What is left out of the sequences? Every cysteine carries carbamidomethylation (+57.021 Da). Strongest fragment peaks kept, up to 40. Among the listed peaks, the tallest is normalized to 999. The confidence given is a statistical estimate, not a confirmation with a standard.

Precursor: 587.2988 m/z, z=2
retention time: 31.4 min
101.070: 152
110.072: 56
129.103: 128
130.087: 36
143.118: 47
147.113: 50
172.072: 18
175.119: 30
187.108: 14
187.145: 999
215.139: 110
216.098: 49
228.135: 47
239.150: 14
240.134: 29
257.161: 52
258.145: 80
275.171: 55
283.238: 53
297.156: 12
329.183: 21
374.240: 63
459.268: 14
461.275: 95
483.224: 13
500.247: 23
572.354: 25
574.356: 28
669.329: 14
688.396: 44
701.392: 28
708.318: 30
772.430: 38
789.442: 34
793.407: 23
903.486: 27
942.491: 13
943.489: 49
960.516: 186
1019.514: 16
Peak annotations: y1 +R (175.12), y4 +ING (459.27), y5 +I (572.35), y6 +E (701.39), y7 +A (772.43)
Candidate peptides:
1. ANDTAEIINGR, 90%
Modified residues: none
Calculated monoisotopic mass: 1172.5786 Da
Precursor error: +3.8 ppm
Share of listed intensity explained: 5%
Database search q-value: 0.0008
Likely co-fragmented peptide: TLGNTNLSVQK (2+, m/z 587.83): y1 (147.11), b2 (215.14), y2 (275.17), y3 (374.24), y4 (461.28), y5 (574.36), y6 (688.40), y7 (789.44), y8 (903.49), y9 (960.52)

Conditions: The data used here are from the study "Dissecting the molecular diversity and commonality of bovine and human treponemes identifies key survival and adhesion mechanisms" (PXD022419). The sample: material: cell pellet. Digestion was done with trypsin. Measured on Q Exactive.